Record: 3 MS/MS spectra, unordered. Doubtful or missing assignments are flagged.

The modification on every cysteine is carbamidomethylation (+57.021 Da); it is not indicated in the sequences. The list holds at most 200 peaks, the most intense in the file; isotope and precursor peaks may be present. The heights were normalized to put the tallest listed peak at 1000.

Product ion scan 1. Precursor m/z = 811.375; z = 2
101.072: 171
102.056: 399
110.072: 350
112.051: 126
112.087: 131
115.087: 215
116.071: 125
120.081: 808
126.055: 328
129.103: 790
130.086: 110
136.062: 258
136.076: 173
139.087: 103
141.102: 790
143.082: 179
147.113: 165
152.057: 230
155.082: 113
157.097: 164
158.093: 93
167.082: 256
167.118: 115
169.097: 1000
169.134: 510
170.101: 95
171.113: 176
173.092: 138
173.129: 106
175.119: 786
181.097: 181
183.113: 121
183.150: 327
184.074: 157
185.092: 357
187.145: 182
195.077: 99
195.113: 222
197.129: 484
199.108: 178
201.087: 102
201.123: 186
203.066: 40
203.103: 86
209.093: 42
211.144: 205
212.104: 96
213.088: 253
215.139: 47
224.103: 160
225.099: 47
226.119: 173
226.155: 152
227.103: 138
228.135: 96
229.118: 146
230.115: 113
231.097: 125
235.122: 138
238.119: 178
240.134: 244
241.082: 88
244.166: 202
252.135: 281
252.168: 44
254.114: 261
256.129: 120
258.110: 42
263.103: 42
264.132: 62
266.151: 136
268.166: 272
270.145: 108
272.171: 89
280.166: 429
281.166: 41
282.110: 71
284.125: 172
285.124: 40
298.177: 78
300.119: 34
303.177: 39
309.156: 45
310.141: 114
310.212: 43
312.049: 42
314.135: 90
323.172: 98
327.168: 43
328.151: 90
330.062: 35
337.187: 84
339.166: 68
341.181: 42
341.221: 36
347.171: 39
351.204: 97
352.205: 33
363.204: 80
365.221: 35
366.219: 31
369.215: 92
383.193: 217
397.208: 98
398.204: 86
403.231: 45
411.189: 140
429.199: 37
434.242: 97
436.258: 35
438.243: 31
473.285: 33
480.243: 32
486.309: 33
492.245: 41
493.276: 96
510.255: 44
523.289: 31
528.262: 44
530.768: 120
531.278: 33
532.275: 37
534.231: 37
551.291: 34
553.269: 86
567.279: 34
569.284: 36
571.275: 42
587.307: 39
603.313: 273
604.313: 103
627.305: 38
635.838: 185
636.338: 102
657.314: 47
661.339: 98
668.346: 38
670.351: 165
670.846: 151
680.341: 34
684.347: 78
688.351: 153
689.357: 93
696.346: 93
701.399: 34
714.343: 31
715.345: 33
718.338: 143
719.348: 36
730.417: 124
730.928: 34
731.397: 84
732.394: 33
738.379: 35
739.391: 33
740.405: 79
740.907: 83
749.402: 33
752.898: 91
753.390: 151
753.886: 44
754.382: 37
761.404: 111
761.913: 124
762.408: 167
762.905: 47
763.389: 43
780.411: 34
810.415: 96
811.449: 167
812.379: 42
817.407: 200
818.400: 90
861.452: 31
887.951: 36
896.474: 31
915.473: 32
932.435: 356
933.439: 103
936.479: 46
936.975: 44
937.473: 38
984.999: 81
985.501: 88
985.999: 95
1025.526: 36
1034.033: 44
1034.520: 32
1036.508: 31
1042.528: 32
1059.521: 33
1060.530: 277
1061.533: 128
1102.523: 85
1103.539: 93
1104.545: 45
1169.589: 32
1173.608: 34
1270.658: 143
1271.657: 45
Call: SPS(ph)PLKDVDAELDR
Conf.: fairly high, 95%
Share of listed intensity explained: 20% | Protein match: non-specific serine/threonine protein kinase (stk-38, Q7SBC1) | Protein positions: 784-797 | Species: Neurospora crassa | Observed mass: 1620.735 Da
What each peak is: 175.12 -> y1 | 403.23 -> y3 | 532.28 -> y4 | 603.31 -> y5 | 718.34 -> y6 | 817.41 -> y7 | 932.44 -> y8 | 1060.53 -> y9 | 530.77 -> y9++ | 1173.61 -> y10 | 587.31 -> y10++ | 1270.66 -> y11 | 635.84 -> y11++ | 185.09 -> b2 | 158.09 -> y1-NH3 | 1042.53 -> y9-H2O | 670.35 -> y12-H3PO4++ | 167.08 -> b2-H2O | 254.11 -> b3-H3PO4 | 157.10 -> a2 | 102.06 -> immonium E | 112.09 -> immonium R-NH3 | 604.31 -> y5 iso1 | 636.34 -> y11++ iso1 | 719.35 -> y6 iso1 | 933.44 -> y8 iso1 | 1061.53 -> y9 iso1 | 1271.66 -> y11 iso1

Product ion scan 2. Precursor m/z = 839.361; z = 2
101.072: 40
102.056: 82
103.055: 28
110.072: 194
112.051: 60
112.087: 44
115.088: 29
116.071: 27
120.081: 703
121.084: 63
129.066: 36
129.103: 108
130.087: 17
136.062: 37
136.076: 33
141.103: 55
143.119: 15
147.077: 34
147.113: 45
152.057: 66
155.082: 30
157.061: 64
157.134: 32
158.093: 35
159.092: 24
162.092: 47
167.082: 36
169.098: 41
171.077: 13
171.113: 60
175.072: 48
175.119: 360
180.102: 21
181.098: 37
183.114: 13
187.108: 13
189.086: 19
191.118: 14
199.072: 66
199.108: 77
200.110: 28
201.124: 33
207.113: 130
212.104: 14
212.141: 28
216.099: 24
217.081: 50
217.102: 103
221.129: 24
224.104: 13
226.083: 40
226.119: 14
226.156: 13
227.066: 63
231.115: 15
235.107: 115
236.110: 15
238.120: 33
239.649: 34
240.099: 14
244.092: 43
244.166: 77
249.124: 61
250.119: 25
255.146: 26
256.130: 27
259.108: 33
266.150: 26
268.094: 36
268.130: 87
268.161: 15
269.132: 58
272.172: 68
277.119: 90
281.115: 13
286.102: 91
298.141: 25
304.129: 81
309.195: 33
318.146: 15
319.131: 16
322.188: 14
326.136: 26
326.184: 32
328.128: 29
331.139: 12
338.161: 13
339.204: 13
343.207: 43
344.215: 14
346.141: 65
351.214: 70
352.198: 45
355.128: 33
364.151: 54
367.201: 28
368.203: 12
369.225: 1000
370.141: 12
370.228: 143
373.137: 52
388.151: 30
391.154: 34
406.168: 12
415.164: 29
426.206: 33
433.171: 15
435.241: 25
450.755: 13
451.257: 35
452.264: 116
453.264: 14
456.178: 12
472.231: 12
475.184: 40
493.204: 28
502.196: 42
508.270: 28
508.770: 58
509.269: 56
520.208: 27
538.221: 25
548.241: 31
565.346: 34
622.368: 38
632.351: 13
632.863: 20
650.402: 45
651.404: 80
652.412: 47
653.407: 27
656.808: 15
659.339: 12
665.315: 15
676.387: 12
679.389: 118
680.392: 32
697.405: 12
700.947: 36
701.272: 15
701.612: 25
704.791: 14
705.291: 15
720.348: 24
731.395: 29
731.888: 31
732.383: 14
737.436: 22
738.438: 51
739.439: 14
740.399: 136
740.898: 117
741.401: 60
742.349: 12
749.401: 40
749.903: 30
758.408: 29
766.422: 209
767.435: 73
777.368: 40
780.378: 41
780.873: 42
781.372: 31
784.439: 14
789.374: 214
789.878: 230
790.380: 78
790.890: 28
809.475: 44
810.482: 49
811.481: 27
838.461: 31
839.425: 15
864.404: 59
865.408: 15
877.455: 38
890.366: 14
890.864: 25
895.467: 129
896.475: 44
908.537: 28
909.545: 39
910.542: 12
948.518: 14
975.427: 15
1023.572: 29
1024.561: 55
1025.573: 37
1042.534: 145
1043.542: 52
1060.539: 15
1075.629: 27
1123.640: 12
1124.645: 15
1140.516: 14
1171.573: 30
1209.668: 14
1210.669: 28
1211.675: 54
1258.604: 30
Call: FSSSEFESGGLT(ph)PPR
Conf.: high, 99%
Share of listed intensity explained: 47% | Protein match: Sad1/UNC domain-containing protein (NCU00119, Q7RYL0) | Protein positions: 997-1011 | Species: Neurospora crassa | Observed mass: 1676.707 Da
What each peak is: 175.12 -> y1 | 272.17 -> y2 | 369.23 -> y3 | 720.35 -> y6 | 777.37 -> y7 | 864.40 -> y8 | 1140.52 -> y10 | 235.11 -> b2 | 538.22 -> b5 | 158.09 -> y1-NH3 | 255.15 -> y2-NH3 | 351.21 -> y3-H2O | 352.20 -> y3-NH3 | 452.26 -> y4-H3PO4 | 565.35 -> y5-H3PO4 | 622.37 -> y6-H3PO4 | 679.39 -> y7-H3PO4 | 766.42 -> y8-H3PO4 | 895.47 -> y9-H3PO4 | 975.43 -> y9-H2O | 1042.53 -> y10-H3PO4 | 1171.57 -> y11-H3PO4 | 1258.60 -> y12-H3PO4 | 304.13 -> b3-H2O | 520.21 -> b5-H2O | 207.11 -> a2 | 143.12 -> internal GL-CO | 147.08 -> internal SS-CO | 157.06 -> internal SS-H2O | 171.11 -> internal GL | 175.07 -> internal SS | 189.09 -> internal SE-CO | 199.07 -> internal SE-H2O | 217.08 -> internal SE | 249.12 -> internal EF-CO | 259.11 -> internal EF-H2O | 277.12 -> internal EF | 346.14 -> internal SEF-H2O | 364.15 -> internal SEF | 102.06 -> immonium E | 112.09 -> immonium R-NH3 | 120.08 -> immonium F | 121.08 -> immonium F iso1 | 236.11 -> b2 iso1 | 370.23 -> y3 iso1 | 453.26 -> y4-H3PO4 iso1 | 680.39 -> y7-H3PO4 iso1 | 865.41 -> y8 iso1 | 896.48 -> y9-H3PO4 iso1 | 1043.54 -> y10-H3PO4 iso1

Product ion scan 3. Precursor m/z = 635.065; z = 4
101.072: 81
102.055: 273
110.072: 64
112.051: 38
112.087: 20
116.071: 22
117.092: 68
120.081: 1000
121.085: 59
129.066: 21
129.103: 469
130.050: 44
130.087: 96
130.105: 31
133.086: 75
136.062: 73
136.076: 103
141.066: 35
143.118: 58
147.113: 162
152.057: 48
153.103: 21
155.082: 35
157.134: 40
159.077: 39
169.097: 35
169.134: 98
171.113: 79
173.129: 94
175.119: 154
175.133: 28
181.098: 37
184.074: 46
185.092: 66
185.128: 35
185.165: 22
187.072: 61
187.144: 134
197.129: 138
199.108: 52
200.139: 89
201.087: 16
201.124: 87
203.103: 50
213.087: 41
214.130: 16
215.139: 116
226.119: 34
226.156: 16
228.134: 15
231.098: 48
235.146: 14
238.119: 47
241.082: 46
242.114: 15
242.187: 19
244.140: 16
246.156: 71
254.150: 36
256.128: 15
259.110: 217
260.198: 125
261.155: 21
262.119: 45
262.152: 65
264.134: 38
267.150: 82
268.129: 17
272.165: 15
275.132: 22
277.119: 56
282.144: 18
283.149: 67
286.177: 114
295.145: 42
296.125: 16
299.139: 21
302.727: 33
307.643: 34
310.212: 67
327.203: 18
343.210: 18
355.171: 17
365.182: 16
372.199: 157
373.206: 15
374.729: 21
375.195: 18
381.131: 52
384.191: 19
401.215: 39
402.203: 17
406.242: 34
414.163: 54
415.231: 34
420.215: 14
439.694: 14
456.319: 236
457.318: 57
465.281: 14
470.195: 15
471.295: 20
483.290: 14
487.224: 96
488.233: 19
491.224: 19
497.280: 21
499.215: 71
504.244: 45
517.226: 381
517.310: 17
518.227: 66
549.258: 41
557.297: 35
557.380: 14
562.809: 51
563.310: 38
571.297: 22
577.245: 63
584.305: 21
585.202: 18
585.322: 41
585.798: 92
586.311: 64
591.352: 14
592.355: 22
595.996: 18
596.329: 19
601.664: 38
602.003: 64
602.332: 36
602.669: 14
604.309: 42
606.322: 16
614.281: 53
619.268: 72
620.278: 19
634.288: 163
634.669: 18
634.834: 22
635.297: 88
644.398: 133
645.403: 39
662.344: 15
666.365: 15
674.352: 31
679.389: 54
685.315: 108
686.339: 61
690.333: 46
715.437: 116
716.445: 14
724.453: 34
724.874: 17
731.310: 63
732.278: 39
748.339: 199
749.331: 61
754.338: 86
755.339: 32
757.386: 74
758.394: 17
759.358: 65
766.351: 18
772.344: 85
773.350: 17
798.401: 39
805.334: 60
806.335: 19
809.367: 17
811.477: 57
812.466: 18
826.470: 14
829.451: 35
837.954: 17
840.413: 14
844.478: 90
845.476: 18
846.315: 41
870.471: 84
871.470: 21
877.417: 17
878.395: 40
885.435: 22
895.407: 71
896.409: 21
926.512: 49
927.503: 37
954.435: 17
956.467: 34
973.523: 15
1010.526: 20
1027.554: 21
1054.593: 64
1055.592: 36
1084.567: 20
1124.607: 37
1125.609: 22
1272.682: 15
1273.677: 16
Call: KGSEDPASLAKT(ph)PTTEEASTPVLK
Conf.: medium, 65%
Next best: KGSEDPASLAKTPT(ph)TEEASTPVLK (very low, 15%); KGSEDPASLAKTPTT(ph)EEASTPVLK (very low, 10%)
Protein match: DUF4045 domain-containing protein (NCU00219, Q7RXK8) | Protein positions: 548-571 | Species: Neurospora crassa | Observed mass: 2536.231 Da
What each peak is, taking the likeliest candidate: 147.11 -> y1 | 260.20 -> y2 | 456.32 -> y4 | 644.40 -> y6 | 715.44 -> y7 | 844.48 -> y8 | 973.52 -> y9 | 674.35 -> y19+++ | 402.20 -> b4 | 517.23 -> b5 | 614.28 -> b6 | 307.64 -> b6++ | 685.32 -> b7 | 772.34 -> b8 | 885.44 -> b9 | 956.47 -> b10 | 1084.57 -> b11 | 129.10 -> y1-H2O | 130.09 -> y1-NH3 | 242.19 -> y2-H2O | 826.47 -> y8-H2O | 169.10 -> b2-NH3 | 256.13 -> b3-NH3 | 384.19 -> b4-H2O | 499.22 -> b5-H2O | 754.34 -> b8-H2O | 584.31 -> b12-H3PO4++ | 798.40 -> b16-H3PO4++ | 310.21 -> internal PVL | 102.06 -> immonium E | 130.11 -> y1-H2O iso1 | 457.32 -> y4 iso1 | 518.23 -> b5 iso1 | 645.40 -> y6 iso1 | 716.45 -> y7 iso1 | 755.34 -> b8-H2O iso1 | 773.35 -> b8 iso1 | 845.48 -> y8 iso1

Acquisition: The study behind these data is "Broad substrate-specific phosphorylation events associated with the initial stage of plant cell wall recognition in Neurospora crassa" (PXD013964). Species of origin: Neurospora crassa. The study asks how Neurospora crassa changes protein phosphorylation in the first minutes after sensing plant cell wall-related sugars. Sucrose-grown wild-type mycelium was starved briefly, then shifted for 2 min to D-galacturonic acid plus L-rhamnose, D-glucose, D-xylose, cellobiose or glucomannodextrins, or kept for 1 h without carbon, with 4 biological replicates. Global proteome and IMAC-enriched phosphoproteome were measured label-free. Recorded for this sample: strain: FGSC 2489; genotype: wild type; medium: Vogel's salts, pre-grown on 2% sucrose; treatment: cellobiose; dose: 0.5%; time: 2 minute; extract: IMAC phosphopeptide enrichment. Cleaved with trypsin. The data come from Q Exactive.